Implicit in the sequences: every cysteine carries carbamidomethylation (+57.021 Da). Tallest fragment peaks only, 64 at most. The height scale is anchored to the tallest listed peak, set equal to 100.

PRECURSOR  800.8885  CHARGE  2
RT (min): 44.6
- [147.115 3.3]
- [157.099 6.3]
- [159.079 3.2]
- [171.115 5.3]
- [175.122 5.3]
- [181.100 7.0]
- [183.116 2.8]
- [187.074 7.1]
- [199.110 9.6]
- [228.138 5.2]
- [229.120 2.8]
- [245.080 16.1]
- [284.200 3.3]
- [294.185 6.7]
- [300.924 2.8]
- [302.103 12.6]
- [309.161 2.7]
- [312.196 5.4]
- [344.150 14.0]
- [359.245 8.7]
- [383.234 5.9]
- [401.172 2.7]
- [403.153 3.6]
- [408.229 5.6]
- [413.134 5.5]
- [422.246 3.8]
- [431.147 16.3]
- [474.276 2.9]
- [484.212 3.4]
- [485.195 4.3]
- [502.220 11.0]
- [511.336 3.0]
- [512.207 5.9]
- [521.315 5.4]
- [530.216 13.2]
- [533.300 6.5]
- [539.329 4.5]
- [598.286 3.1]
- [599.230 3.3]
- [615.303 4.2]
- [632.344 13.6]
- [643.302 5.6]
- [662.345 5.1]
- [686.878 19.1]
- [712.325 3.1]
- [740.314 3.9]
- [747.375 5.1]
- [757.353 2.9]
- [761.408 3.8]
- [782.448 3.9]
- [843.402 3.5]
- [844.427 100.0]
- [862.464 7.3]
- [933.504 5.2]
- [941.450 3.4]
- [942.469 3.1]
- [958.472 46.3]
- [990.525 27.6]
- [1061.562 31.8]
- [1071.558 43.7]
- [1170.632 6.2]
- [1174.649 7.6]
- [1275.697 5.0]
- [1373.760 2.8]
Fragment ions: a2 (159.079) | y1 (175.122) | b2 (187.074) | int. EV (229.120) | int. ED (245.080) | b3 (302.103) | int. DEV (344.150) | y3 (359.245) | a4 (403.153) | b4-H2O (413.134) | b4 (431.147) | y4 (474.276) | a5 (502.220) | b5-H2O (512.207) | b5 (530.216) | a6 (615.303) | y6 (632.344) | b6 (643.302) | b7-NH3 (740.314) | y7 (747.375) | b7 (757.353) | y8 (844.427) | y9-NH3 (941.450) | y9 (958.472) | y10 (1071.558) | y11 (1170.632)
Peptide call: GEDEVLNPDSADALR
Match confidence: confident, 99%
Modified residues: none | Calculated mass: 1599.7376 Da | Error: +15.5 ppm | Share of listed intensity explained: 60% | Backbone bonds with an ion: 11 of 14 | Precursor neutral mass: 1599.762 Da
Probable second peptide in the scan: VGAPTIAGATVEGTVEK/2 at m/z 800.44, with y1 (147.115) | b2 (157.099) | b3 (228.138) | y5 (533.300) | b6 (539.329) | y6 (662.345) | y8 (862.464) | y9 (933.504) | y10 (990.525) | y11 (1061.562) | y12 (1174.649) | y13 (1275.697)

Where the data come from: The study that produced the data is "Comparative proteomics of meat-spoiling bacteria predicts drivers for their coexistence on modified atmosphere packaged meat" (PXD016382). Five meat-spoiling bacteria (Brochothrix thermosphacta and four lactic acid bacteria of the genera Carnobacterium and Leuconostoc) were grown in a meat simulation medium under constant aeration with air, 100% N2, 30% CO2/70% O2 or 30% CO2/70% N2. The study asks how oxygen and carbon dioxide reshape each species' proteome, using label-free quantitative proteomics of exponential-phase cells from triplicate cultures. Recorded for this sample: material: bacterial cells; medium: meat simulation medium; time: exponential growth phase. The peptides come from proteins digested with trypsin. Setup: Q Exactive HF-X, HCD.